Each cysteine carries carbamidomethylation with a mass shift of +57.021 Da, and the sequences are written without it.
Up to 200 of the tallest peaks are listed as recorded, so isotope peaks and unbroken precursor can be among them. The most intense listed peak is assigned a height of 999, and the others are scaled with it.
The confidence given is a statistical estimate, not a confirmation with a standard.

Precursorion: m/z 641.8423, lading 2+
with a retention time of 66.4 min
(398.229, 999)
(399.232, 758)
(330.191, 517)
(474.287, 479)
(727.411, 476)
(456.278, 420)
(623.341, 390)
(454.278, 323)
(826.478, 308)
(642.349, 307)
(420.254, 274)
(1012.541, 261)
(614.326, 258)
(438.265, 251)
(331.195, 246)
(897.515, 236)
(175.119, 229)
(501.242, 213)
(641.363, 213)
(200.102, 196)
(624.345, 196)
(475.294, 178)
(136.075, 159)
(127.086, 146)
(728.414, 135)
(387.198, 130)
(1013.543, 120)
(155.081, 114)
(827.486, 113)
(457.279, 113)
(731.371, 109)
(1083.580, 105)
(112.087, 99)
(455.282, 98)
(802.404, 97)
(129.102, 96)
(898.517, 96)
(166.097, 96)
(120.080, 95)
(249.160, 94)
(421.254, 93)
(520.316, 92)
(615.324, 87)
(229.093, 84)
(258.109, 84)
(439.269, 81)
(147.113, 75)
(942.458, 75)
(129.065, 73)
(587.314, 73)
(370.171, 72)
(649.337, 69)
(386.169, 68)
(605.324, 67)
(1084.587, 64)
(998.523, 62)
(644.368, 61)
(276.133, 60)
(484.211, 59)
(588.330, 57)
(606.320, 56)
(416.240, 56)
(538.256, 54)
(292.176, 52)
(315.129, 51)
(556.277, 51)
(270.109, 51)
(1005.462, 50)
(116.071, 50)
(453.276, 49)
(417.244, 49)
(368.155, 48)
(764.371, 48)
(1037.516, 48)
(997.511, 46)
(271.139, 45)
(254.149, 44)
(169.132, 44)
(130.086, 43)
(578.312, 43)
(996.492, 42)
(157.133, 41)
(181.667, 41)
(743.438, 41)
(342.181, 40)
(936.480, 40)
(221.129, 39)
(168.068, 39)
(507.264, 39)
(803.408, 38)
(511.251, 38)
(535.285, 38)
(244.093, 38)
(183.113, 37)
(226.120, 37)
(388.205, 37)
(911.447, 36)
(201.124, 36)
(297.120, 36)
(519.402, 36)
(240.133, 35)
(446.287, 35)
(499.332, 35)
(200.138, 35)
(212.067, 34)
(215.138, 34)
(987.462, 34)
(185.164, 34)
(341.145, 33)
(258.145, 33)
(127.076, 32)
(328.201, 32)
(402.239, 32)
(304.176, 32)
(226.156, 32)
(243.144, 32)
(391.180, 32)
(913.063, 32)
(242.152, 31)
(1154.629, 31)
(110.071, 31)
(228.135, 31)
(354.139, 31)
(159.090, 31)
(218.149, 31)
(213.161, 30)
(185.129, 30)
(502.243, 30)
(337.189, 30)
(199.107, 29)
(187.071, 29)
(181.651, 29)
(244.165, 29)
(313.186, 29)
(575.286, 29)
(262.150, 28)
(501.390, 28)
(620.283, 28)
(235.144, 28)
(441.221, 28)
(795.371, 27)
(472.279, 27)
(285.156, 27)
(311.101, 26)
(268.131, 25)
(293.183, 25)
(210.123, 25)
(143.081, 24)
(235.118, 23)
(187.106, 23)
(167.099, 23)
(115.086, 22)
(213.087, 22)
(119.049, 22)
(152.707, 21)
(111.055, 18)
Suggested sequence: GAAADAVLLNPDR [99%]
Modifications: none
Theoretical neutral mass: 1281.6677 Da
Precursor mass error: +1.8 ppm
Cleavages seen: 10 of 12
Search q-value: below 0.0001
Protein: Bifunctional NAD(P)H-hydrate repair enzyme Nnr (nnr, P9WF11)
Location: 78-90
Taxon: Mycobacterium tuberculosis
Order taken from the database: G1-A2, P11-D12
Ion assignments:
111.055	b2-H2O
112.087	Imm-R-NH3
129.065	b2
175.119	y1
200.102	b3
243.144	a4
258.109	internal-AAD
271.139	b4
368.155	b5-H2O
370.171	y3-NH3
386.169	b5
387.198	y3
388.205	y3 iso1
484.211	y4-NH3
501.242	y4
502.243	y4 iso1
538.256	b7-H2O
556.277	b7
614.326	y5
615.324	y5 iso1
727.411	y6
728.414	y6 iso1
826.478	y7
827.486	y7 iso1
897.515	y8
898.517	y8 iso1
1012.541	y9
1013.543	y9 iso1
1083.580	y10
1084.587	y10 iso1
1154.629	y11

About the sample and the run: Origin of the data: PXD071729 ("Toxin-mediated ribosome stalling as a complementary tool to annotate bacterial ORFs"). Sample: Mycobacterium tuberculosis H37Rv. The digestion used trypsin. The peptides were measured on Orbitrap Eclipse.